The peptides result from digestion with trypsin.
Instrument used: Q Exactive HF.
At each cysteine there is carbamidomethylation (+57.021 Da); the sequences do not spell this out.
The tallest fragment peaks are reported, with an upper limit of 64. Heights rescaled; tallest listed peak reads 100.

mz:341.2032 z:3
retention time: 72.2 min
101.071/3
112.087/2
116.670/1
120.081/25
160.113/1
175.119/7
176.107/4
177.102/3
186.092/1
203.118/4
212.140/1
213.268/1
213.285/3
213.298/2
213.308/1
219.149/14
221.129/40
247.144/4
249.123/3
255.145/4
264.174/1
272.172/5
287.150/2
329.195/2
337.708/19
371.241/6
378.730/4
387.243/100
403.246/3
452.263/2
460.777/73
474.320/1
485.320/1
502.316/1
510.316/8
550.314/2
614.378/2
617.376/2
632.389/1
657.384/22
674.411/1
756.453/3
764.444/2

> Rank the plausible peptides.
TFVFRVPR
Probability: 99%

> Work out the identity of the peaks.
112.087  Imm-R-NH3
120.081  Imm-F
175.119  y1
219.149  int(FV-CO)
221.129  a2
247.144  int(FV)
249.123  b2
255.145  y2-NH3
264.174  y4++
272.172  y2
329.195  y5-NH3++
337.708  y5++
371.241  y3
378.730  y6-NH3++
387.243  y6++
403.246  int(VFR)
452.263  y7-NH3++
460.777  y7++
502.316  int(VFRV)
510.316  y4-NH3
550.314  int(FVFR)
657.384  y5-NH3
674.411  y5
756.453  y6-NH3

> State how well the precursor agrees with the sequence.
Compared with the calculated m/z (341.2029), the error amounts to +0.9 ppm.

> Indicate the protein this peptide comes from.
Uncharacterized protein (AWC38_SpisGene4292, A0A2B4SPA7), residues 532 to 539.